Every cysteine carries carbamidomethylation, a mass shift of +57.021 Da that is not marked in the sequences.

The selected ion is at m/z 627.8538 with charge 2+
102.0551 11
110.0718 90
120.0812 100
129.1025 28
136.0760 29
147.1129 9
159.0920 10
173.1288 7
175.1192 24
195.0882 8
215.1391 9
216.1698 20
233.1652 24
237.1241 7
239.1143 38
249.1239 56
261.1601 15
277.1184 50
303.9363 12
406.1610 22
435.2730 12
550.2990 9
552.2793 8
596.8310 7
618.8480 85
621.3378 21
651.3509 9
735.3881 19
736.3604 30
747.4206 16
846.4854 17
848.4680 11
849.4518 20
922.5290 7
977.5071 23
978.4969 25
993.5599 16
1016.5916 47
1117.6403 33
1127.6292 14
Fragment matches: {"110.07": "H immonium", "618.85": "precursor-18(2+)", "1016.59": "y(9)", "239.11": "b(2)", "1117.64": "y(10)", "175.12": "y(1)", "846.49": "y(7)", "993.56": "b(9)", "747.42": "y(6)"}
Top hit: HTGLVQMLLSR - firm
Calculated mass: 1253.6914 Da
Error: +1.3 ppm
Intensity explained: 37%
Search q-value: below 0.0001
Source protein: 2-5A-dependent ribonuclease (Rnasel, Q05921)
Location: 251-261
Residues whose order the peaks leave open: G3-L4, Q6-L9
Another precursor seems to contribute: FEELNADLFR [z=2] - b(2) 277.12, b(3) 406.16, y(3) 435.27, y(4) 550.30, y(5) 621.34, y(7) 848.47, y(8) 977.51

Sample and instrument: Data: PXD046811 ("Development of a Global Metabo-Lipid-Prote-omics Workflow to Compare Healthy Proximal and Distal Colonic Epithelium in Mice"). Organism(s): Mus musculus. Sample conditions: genotype: wild type; health: healthy. Digestion was done with trypsin. These are HCD spectra acquired on Q Exactive HF-X.